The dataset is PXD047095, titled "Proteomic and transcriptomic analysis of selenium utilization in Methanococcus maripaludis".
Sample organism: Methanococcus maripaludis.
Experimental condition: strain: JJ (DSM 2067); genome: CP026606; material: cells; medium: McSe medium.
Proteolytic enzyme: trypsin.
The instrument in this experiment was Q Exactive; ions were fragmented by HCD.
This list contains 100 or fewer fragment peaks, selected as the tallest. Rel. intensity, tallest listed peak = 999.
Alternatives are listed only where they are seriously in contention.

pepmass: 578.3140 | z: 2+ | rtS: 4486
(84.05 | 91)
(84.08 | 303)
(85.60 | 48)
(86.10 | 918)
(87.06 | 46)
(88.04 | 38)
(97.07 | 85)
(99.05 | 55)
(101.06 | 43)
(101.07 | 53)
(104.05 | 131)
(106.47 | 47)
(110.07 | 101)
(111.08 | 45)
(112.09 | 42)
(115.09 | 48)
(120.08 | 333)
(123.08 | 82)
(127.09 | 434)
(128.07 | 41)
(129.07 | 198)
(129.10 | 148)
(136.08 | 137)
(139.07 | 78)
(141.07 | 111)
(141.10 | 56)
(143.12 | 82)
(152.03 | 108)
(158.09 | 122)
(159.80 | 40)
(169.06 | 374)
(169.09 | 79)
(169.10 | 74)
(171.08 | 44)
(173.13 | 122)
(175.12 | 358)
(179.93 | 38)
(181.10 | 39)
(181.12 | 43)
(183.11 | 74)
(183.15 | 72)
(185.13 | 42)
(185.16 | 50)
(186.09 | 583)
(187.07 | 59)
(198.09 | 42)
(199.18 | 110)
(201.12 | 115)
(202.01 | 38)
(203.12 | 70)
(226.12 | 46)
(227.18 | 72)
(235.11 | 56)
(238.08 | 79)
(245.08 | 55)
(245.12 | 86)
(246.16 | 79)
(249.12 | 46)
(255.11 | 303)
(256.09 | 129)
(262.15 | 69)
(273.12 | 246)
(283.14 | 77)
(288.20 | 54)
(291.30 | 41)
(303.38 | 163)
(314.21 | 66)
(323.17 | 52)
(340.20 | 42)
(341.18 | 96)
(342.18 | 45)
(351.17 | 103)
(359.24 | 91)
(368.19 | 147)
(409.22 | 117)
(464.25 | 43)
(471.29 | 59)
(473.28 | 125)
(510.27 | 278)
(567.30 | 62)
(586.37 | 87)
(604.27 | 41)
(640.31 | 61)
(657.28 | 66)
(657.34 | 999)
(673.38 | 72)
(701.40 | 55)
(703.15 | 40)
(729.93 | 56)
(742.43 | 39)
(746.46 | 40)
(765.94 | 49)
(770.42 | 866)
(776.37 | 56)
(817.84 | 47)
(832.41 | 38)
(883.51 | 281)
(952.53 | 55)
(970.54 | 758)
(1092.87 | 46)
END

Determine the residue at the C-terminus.
Residue: arginine (R).

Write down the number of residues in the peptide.
A total of 10 residues.

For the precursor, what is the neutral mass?
1154.613 Da; that is (m/z − 1.00728) times 2.

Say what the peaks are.
Q-NH3 immonium 84.05 | L/I immonium 86.10 | Q immonium 101.07 | R-NH3 immonium 112.09 | F immonium 120.08 | a2+ 158.09 | b2-NH3+ 169.06 | int(SL-CO) 173.13 | y1+ 175.12 | int(SL-H2O) 183.11 | b2+ 186.09 | int(LI-CO) 199.18 | int(SL) 201.12 | int(LI) 227.18 | int(FS) 235.11 | a3+ 245.12 | int(FT) 249.12 | b3-H2O+ 255.11 | b3-NH3+ 256.09 | y2+ 262.15 | b3+ 273.12 | int(SLI) 314.21 | b4-H2O+ 368.19 | y3+ 409.22 | y4+ 510.27 | y5-NH3+ 640.31 | y5+ 657.34 | y6+ 770.42 | y7+ 883.51 | y8-H2O+ 952.53 | y8+ 970.54

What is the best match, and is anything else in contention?
* GQSLIFTFSR, probability 99%

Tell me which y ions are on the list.
y1, y2, y3, y4, y5, y6, y7 and y8.

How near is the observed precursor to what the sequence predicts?
+4.4 ppm, based on a calculated m/z of 578.3115.

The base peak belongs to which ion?
m/z 657.34 is y5+: the last 5 residues (FTFSR), charge 1+.

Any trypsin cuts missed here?
No site was missed.